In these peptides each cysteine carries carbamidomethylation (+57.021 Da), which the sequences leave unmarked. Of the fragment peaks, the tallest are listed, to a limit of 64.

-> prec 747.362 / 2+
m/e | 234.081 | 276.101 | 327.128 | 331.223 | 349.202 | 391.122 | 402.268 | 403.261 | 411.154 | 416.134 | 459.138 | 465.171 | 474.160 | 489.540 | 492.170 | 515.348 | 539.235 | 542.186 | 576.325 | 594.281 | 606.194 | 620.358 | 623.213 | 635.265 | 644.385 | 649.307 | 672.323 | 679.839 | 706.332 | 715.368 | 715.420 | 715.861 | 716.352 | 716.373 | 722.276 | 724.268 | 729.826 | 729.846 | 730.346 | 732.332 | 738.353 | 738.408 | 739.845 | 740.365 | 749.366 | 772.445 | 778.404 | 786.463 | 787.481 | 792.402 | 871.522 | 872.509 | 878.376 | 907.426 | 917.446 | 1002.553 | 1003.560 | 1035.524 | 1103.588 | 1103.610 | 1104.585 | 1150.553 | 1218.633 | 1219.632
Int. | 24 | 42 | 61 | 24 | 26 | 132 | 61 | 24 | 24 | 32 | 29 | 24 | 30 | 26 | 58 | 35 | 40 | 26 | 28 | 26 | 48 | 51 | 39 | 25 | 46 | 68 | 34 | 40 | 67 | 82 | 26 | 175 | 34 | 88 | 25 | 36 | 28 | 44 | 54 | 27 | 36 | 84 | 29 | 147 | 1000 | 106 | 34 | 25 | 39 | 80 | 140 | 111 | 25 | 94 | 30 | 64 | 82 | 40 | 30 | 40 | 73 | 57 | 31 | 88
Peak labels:
- 276.101: b2
- 327.128: b3-CH4SO
- 391.122: b3
- 402.268: y4
- 474.160: b4-H2O
- 492.170: b4
- 515.348: y5
- 606.194: b5-NH3
- 623.213: b5
- 644.385: y6
- 715.368: prec-CH4SO^2
- 722.276: b6
- 738.353: prec-H2O^2
- 772.445: y7
- 871.522: y8
- 1002.553: y9
- 1103.610: y10
- 1218.633: y11
Sequence: M(+15.99)QDTMVQELALAK
Estimated probability: 0.99
PTMs: oxidation on M1
Theoretical neutral mass: 1492.7266 Da
Intensity explained: 25%
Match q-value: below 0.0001
Observed mass: 1492.709 Da

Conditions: Conditions of this sample: organism: Macaca fascicularis; material: sperm. Protease: trypsin. Mass spectrometer used: timsTOF Pro.